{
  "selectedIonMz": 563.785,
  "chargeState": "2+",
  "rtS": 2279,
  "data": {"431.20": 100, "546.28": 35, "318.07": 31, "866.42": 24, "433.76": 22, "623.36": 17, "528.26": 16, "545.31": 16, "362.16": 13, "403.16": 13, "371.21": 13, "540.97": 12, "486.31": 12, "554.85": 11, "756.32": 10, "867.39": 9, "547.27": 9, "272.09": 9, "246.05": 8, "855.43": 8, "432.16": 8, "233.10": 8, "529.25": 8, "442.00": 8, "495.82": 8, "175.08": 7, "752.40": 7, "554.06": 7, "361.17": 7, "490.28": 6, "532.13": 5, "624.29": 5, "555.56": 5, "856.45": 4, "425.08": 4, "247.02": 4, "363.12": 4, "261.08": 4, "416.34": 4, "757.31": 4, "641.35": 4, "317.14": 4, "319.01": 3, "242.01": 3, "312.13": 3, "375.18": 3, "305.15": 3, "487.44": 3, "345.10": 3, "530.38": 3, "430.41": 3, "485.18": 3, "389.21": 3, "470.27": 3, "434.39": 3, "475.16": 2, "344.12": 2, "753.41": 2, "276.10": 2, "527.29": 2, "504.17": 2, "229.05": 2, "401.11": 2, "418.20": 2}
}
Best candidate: FINEHDVPR, secure, 99%
Calculated mass: 1125.5567 Da
Intensity explained: 33%
Cleavages seen: 8 of 8
Protein: NAD-dependent protein deacetylase (cobB, A0A7V9Z8T8)
Order not fixed by the main ion series: none
Ion assignments:
175.08: y1
272.09: y2
371.21: y3
486.31: y4
623.36: y5
752.40: y6
866.42: y7
433.76: y7++
490.28: y8++
261.08: b2
375.18: b3
504.17: b4
641.35: b5
756.32: b6
855.43: b7
233.10: a2
554.85: precursor-H2O++
487.44: y4 isotope
753.41: y6 isotope
757.31: b6 isotope
856.45: b7 isotope
867.39: y7 isotope

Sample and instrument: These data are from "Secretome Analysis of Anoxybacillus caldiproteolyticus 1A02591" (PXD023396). The sample was sourced from Thermaerobacillus caldiproteolyticus. Recorded for this sample: strain: 1A02591; material: culture supernatant (secretome); medium: casein medium (0.3% casein, 0.2% yeast extract, artificial seawater, pH 7.5); time: 12 h growth at 55°C; extract: TCA/acetone precipitated proteins, trypsin digest; genome: JAEILW000000000. Protease used: trypsin. The instrument in this experiment was LTQ Orbitrap Elite; ions were fragmented by CID. Fragment masses are of low resolution, good to about 0.5 m/z.